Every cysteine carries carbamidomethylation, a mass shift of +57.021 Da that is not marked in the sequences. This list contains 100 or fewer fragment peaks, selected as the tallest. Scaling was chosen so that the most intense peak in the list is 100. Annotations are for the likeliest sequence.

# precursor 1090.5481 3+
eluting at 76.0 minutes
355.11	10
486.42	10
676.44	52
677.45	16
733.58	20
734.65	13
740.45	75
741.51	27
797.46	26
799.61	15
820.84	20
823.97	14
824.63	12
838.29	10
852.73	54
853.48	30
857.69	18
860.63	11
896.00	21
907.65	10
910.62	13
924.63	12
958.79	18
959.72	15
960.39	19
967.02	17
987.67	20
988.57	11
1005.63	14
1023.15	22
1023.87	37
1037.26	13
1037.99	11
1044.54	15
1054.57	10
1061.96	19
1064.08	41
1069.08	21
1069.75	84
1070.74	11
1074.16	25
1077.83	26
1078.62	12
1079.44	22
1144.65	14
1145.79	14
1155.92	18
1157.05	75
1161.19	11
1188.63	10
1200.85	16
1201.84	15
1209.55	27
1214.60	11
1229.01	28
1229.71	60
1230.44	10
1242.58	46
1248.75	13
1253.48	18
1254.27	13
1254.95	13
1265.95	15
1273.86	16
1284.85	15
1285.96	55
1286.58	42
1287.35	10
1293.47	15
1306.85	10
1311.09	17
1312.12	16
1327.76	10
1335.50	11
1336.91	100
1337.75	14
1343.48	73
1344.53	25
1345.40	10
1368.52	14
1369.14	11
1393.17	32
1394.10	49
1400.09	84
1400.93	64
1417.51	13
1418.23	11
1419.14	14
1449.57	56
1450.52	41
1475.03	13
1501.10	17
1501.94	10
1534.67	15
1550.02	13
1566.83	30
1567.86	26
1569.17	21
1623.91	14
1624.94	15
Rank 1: none found
Observed mass: 3268.622 Da

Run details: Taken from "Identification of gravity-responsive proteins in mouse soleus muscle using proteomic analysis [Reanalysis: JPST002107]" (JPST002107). Taxon: Mus musculus. Proteolysis: trypsin. Instrument: LTQ Orbitrap Elite, CID. Low-resolution MS/MS; allow 0.5 m/z on fragment masses.